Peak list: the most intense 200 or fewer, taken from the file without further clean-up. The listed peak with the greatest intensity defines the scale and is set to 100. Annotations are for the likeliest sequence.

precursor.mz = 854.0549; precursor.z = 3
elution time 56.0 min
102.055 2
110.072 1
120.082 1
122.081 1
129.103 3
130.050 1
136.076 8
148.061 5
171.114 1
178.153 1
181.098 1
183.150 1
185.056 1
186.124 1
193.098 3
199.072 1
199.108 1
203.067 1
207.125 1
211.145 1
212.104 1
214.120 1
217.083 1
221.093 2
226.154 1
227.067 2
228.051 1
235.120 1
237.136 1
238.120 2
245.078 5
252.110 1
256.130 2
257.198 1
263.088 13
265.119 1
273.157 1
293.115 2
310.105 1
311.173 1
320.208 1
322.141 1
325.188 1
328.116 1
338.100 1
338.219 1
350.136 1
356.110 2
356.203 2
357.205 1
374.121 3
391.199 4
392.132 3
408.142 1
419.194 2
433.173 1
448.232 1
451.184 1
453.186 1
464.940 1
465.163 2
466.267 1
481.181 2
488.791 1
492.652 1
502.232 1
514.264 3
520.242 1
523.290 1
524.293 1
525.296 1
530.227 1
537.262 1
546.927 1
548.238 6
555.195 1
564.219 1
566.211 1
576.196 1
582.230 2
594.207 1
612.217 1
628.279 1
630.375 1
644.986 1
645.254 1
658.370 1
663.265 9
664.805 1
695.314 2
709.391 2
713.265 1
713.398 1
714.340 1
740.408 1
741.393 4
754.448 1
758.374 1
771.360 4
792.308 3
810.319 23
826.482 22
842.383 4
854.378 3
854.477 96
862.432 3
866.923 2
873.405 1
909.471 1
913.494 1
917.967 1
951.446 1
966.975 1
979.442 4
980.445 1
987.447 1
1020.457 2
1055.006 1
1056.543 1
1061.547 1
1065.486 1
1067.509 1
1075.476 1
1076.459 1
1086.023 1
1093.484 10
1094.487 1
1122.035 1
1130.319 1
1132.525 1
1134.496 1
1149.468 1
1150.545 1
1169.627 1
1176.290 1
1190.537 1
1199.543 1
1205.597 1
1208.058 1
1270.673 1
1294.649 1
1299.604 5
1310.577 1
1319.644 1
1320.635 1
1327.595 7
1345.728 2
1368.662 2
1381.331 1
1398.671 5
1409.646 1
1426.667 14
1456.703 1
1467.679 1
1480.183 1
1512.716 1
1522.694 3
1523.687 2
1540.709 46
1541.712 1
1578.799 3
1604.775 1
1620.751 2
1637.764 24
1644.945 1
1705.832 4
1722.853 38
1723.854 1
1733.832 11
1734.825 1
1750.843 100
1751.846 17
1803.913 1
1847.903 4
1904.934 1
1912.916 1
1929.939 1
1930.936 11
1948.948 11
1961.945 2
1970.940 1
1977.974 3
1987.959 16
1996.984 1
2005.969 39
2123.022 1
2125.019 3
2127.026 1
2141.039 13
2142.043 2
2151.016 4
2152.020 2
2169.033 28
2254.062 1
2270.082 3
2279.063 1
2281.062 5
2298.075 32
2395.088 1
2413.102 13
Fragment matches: {"1750.843": "b16", "1540.709": "b14", "2005.969": "b19", "1722.853": "a16", "2298.075": "b21", "2169.033": "b20", "1637.764": "b15", "810.319": "y7", "1751.846": "b16 13C", "1987.959": "b19-H2O", "1426.667": "b13", "2413.102": "b22", "263.088": "y2", "2141.039": "a20", "1948.948": "b18", "1930.936": "b18-H2O", "1733.832": "b16-NH3", "1093.484": "b10", "663.265": "internal PTGYED", "136.076": "Y immonium", "1327.595": "b12", "548.238": "internal PTGYE", "148.061": "y1", "1299.604": "a12", "2281.062": "b21-NH3", "1398.671": "a13", "245.078": "y2-H2O", "979.442": "b9", "1847.903": "b17", "842.383": "b8", "2151.016": "b20-H2O", "792.308": "y7-H2O", "193.098": "internal GY-CO", "1522.694": "b14-H2O", "2270.082": "a21", "374.121": "y3-H2O", "392.132": "y3", "1977.974": "a19", "695.314": "b7", "1523.687": "b14-H2O 13C", "1620.751": "b15-NH3", "2142.043": "a20 13C", "238.120": "internal PTG-H2O", "419.194": "internal PTGY", "481.181": "b5", "256.130": "internal PTG", "221.093": "internal GY", "102.055": "E immonium", "2152.020": "b20-H2O 13C", "293.115": "internal YE", "1020.457": "y9", "866.923": "b16-H2O++", "465.163": "internal GYED", "582.230": "b6", "713.265": "y6", "1512.716": "a14", "110.072": "H immonium", "2395.088": "b22-H2O", "408.142": "internal YED", "350.136": "internal GYE", "658.370": "internal PHVNPL", "555.195": "y4", "612.217": "y5", "130.050": "y1-H2O", "199.108": "internal PT", "325.188": "internal NPL", "453.186": "a5", "183.150": "internal PL-CO", "1467.679": "y13", "1541.712": "b14 13C", "448.232": "internal NPHV", "451.184": "internal TGYE", "171.114": "internal PT-CO", "181.098": "internal PT-H2O", "1094.487": "b10 13C", "265.119": "internal YE-CO", "951.446": "a9", "235.120": "internal PH", "120.082": "F immonium", "1190.537": "b11", "212.104": "internal NP", "1409.646": "b13-NH3", "322.141": "internal TGY", "594.207": "y5-H2O", "207.125": "internal PH-CO", "980.445": "b9 13C", "564.219": "b6-H2O", "237.136": "internal HV", "1065.486": "a10", "1075.476": "b10-H2O", "1134.496": "y10", "1734.825": "b16-NH3 13C", "311.173": "internal VNP", "1076.459": "b10-NH3", "1723.854": "a16 13C", "186.124": "internal VN-CO", "466.267": "internal PLPTG", "252.110": "internal NH", "211.145": "internal PL", "214.120": "internal VN", "1310.577": "b12-NH3"}
Potential peptides: {"GDGNHTLFHNPHVNPLPTGYEDE": "very strong"}
Modified residues: none
Calculated mass: 2559.1415 Da
Precursor mass error: +0.5 ppm
Bond coverage: 18 of 22
From protein: Cytochrome c oxidase subunit 6A1, mitochondrial (COX6A1, P12074)
Neutral mass: 2559.143 Da
Order not shown by the fragments: G1-H5

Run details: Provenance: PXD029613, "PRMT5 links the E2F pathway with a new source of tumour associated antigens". The material is from Homo sapiens. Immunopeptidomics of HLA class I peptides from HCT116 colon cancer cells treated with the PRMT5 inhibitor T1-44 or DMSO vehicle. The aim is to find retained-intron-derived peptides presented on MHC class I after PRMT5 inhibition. Sample conditions: strain: HCT116; material: colon cancer cells. No enzymatic digestion preceded the measurement of these peptides. The mass spectrometer was Orbitrap Fusion Lumos.